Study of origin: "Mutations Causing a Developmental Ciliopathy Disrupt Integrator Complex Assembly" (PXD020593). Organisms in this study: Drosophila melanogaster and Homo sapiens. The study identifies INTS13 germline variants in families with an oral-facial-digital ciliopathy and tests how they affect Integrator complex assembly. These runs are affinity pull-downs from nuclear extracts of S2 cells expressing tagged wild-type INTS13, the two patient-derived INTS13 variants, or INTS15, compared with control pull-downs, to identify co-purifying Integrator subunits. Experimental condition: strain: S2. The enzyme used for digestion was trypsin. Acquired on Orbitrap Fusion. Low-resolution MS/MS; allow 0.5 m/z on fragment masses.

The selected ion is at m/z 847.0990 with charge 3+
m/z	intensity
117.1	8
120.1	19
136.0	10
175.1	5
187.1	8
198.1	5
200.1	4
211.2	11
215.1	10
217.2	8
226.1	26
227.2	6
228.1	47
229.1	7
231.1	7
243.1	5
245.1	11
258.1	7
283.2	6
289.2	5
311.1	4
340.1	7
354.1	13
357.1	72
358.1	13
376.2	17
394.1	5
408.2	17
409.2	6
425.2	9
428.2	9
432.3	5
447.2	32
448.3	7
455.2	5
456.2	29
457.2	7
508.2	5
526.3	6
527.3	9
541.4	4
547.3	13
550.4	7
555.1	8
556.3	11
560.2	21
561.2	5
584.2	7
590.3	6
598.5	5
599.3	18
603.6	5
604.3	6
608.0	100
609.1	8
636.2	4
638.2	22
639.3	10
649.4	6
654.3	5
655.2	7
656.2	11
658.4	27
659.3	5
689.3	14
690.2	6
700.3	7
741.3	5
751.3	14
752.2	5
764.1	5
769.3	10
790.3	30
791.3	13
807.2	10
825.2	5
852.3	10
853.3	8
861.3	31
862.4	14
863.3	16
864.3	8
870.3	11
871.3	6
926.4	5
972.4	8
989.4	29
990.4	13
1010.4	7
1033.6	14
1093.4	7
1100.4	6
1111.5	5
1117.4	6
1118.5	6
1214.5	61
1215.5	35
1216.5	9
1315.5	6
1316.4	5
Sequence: VQEVPFYFTLTPQQATEIASNR
Assignment confidence: confident
Other possibilities: none close
Mods: none
Calculated mass: 2538.2755 Da
Precursor mass error: -0.1 ppm
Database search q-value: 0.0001
Observed mass: 2538.275 Da
Residues the ladder does not order: V1-Q2, P5-F6
Fragment matches: 120.1: imm. F | 136.0: imm. Y | 175.1: y1 | 200.1: a2 | 228.1: b2 | 289.2: y2 | 340.1: b3-17 | 357.1: b3 | 376.2: y3 | 428.2: a4 | 447.2: y4 | 448.3: y4+i | 456.2: b4 | 457.2: b4+i | 556.3: b9^2 | 560.2: y5 | 561.2: y5+i | 608.0: y11^2 | 654.3: b11-18^2 | 658.4: y12^2 | 689.3: y6 | 690.2: y6+i | 700.3: b6 | 790.3: y7 | 791.3: y7+i | 861.3: y8 | 862.4: y8+i | 863.3: b7 | 864.3: b7+i | 972.4: y9-17 | 989.4: y9 | 990.4: y9+i | 1010.4: b8 | 1033.6: y18-18^2 | 1093.4: b9-18 | 1111.5: b9 | 1117.4: y10 | 1214.5: y11 | 1215.5: y11+i | 1315.5: y12 | 1316.4: y12+i